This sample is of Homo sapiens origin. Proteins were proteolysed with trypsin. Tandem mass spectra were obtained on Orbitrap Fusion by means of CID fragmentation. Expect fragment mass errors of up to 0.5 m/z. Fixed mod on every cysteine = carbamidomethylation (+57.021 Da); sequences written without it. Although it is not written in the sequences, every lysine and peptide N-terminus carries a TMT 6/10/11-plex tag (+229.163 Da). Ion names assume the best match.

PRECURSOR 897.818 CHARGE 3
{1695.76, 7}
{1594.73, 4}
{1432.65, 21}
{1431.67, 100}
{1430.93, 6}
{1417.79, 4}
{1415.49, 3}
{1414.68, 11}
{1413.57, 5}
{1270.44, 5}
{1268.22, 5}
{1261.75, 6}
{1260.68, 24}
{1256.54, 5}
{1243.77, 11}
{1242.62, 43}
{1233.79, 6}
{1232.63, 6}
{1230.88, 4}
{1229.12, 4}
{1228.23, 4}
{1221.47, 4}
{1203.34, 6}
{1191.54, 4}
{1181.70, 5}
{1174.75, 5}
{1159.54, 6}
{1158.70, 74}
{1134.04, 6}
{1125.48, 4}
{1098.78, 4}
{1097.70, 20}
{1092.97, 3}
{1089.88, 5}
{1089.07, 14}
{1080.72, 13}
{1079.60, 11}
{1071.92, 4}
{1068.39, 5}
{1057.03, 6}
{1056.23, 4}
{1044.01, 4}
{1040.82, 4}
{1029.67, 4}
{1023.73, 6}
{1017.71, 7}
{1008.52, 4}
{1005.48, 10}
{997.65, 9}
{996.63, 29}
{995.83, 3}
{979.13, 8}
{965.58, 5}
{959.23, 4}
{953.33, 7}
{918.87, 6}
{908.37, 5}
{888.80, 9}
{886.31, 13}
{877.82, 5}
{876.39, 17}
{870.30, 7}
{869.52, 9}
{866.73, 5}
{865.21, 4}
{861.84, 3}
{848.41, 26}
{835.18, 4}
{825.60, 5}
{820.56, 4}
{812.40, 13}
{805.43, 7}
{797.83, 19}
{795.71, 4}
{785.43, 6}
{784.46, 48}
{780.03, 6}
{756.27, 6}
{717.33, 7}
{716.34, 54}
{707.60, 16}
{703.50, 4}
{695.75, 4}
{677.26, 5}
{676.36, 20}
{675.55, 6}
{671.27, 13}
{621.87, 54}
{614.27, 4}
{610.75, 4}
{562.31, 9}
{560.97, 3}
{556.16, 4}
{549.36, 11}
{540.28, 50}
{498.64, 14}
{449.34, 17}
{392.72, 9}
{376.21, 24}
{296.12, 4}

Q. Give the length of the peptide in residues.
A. The peptide is 20 residues long.

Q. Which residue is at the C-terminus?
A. The residue is lysine (K).

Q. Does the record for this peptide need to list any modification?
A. No, none.

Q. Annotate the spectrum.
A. 376.21 = y1, 562.31 = y2, 676.36 = y3, 805.43 = y4, 876.39 = y5, 1005.48 = y6, 610.75 = y8^2+, 1431.67 = y10, 716.34 = y10^2+, 1594.73 = y11, 797.83 = y11^2+, 1695.76 = y12, 848.41 = y12^2+, 614.27 = b4, 671.27 = b5, 784.46 = b6, 392.72 = b6^2+, 449.34 = b7^2+, 996.63 = b8, 1097.70 = b9, 549.36 = b9^2+, 1260.68 = b10, 780.03 = b13^2+, 1008.52 = b17^2+, 1158.70 = b19^2+, 1414.68 = y10-17, 1079.60 = b9-18, 1242.62 = b10-18, 621.87 = b10-18^2+, 869.52 = a7, 677.26 = y3 isotope, 785.43 = b6 isotope, 997.65 = b8 isotope, 1098.78 = b9 isotope, 1243.77 = b10-18 isotope, 1261.75 = b10 isotope, 1415.49 = y10-17 isotope, 1432.65 = y10 isotope

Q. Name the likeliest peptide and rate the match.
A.
#1 EALAGLLVTYPNSQEAENWK (0.99)